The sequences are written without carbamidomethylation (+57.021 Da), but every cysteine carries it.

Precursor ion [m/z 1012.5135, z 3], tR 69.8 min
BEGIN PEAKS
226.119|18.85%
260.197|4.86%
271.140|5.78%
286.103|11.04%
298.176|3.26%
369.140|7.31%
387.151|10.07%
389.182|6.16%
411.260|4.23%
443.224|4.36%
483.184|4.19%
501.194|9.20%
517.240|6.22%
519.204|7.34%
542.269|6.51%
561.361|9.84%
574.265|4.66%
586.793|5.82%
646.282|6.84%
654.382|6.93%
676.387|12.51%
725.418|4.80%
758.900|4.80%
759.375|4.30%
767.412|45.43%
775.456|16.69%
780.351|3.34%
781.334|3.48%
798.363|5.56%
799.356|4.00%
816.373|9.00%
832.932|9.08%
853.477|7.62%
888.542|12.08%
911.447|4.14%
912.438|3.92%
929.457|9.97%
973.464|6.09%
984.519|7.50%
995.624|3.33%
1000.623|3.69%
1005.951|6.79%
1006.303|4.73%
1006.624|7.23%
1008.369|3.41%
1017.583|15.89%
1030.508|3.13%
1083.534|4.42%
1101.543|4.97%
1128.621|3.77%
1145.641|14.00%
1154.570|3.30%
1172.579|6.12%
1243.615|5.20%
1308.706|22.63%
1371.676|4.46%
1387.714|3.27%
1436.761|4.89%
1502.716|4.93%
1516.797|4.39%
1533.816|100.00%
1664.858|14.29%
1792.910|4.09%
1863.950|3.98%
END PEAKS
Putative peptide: DSTTNPSLITAAAQMPQYQEIVDSTLLK
Confidence: firm
Alternative assignments: nothing close
Modified residues: none
Calculated mass: 3034.5169 Da
Precursor mass error: +0.6 ppm
Intensity explained: 80%
Bond coverage: 18 of 27
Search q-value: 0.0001
From protein: Transaldolase (tal, P72797)
Observed mass: 3034.519 Da
Fragment assignments:
- y13, 1533.816
- y13 2+, 767.412
- y11, 1308.706
- internal PQ, 226.119
- y7, 775.456
- y9, 1017.583
- y14, 1664.858
- y10, 1145.641
- y6, 676.387
- y8, 888.542
- b3-H2O, 286.103
- b4-H2O, 387.151
- b9, 929.457
- y5, 561.361
- b5-H2O, 501.194
- y14 2+, 832.932
- b8, 816.373
- b5, 519.204
- internal PQYQE, 646.282
- internal PQYQ, 517.240
- internal PQY, 389.182
- b12, 1172.579
- internal AAQ, 271.140
- b8-H2O, 798.363
- b13, 1243.615
- b11, 1101.543
- b15, 1502.716
- y12, 1436.761
- y2, 260.197
- y13-NH3 2+, 758.900
- b14, 1371.676
- b11-H2O, 1083.534
- y13-NH3, 1516.797
- internal PSLI, 411.260
- b9-H2O, 911.447
- y15, 1792.910
- y16, 1863.950
- b9-NH3, 912.438
- y10-NH3, 1128.621
- b12-H2O, 1154.570
- internal PSL, 298.176
- b10, 1030.508

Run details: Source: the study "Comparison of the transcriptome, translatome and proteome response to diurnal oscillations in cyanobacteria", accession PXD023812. The sample is from Synechocystis sp. PCC 6803 substr. GT-I. The sample: strain: PCC 6803 substrain GT-I; material: cells; medium: BG-11; setting: turbidostat photobioreactor, artificial day-night light regime, 7% CO2. Protease used: trypsin. The fragmentation method was HCD, and the measurements were made on Q Exactive HF.